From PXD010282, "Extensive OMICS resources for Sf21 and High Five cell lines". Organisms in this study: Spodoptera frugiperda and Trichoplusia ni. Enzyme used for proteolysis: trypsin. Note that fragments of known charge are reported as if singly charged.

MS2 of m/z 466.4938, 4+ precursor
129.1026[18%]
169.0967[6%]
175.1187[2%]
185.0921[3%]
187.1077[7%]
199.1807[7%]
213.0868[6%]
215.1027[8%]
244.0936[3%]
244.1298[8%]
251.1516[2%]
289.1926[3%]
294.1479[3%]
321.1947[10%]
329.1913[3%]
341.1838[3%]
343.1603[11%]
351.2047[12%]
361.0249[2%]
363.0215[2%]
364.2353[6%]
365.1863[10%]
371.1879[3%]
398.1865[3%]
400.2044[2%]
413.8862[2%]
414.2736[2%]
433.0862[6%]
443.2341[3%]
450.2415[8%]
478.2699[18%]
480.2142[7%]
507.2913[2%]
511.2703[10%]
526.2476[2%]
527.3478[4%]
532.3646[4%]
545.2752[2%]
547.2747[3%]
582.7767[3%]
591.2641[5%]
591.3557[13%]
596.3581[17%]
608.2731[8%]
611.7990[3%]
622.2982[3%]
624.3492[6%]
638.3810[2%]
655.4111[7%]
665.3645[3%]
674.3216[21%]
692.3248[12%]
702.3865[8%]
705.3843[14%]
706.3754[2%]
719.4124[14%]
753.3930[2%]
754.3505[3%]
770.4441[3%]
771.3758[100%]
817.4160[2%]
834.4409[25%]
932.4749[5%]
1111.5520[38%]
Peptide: LLHM[Oxidation]LQPDKPGSSNGPR, 0.99
Modifications: oxidation on M4 | Intensity explained: 49% | Bonds covered: 10 of 16 | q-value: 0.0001
Fragment matches: 175.1187: y1, 185.0921: int. PD-28, 199.1807: a2, 213.0868: int. PD, 244.1298: int. DK, 251.1516: int. LH, 329.1913: y3, 341.1838: int. PDK, 364.2353: b3, 371.1879: y11^3+, 398.1865: int. LHM[Oxidation], 443.2341: y4, 450.2415: y9^2+, 511.2703: b4, 526.2476: int. HM[Oxidation]LQ, 547.2747: y11-18^2+, 596.3581: a5, 611.7990: y12-17^2+, 624.3492: b5, 674.3216: y7, 754.3505: y8-17, 771.3758: y8, 1111.5520: y11